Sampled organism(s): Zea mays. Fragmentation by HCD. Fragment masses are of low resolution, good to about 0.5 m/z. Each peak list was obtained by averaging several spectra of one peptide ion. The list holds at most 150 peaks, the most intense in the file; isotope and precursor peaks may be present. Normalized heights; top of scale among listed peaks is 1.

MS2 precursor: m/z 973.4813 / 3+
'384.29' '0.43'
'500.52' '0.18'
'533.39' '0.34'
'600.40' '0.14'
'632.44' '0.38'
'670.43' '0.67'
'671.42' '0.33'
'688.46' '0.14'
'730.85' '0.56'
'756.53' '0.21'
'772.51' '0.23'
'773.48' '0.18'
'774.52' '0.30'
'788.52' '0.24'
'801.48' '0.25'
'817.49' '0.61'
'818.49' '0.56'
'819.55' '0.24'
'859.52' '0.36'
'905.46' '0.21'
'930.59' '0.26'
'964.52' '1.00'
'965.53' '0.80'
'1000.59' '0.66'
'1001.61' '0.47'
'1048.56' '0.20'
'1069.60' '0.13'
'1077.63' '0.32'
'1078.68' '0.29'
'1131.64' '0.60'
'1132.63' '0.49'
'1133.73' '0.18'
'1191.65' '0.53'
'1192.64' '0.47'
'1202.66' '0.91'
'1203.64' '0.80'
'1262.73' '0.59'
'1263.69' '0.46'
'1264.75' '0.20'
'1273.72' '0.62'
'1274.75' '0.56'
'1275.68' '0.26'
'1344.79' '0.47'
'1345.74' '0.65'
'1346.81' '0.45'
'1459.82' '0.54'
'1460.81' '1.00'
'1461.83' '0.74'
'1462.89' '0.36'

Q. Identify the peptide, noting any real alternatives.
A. LLYDSAHSIMAAANPTANIFFHEAWK
Confidence: confident, 99%

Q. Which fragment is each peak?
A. 533.39: y4, 670.43: y5, 671.42: y5 M+1, 772.51: a7, 817.49: y6, 964.52: y7, 1000.59: b9, 1001.61: b9 M+1, 1077.63: y8, 1131.64: b10, 1132.63: b10 M+1, 1191.65: y9, 1192.64: y9 M+1, 1202.66: b11, 1203.64: b11 M+1, 1262.73: y10, 1263.69: y10 M+1, 1273.72: b12, 1274.75: b12 M+1, 1344.79: b13, 1460.81: y12, 1461.83: y12 M+1

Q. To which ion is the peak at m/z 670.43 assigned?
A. The signal at m/z 670.43 corresponds to y5, namely the last 5 residues (HEAWK), charge 1+.

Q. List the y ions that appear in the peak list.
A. y4, y5, y6, y7, y8, y9, y10 and y12.

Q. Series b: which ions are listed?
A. b9, b10, b11, b12 and b13.

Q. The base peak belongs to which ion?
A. m/z 964.52 represents y7, namely the last 7 residues (FFHEAWK), charge 1+.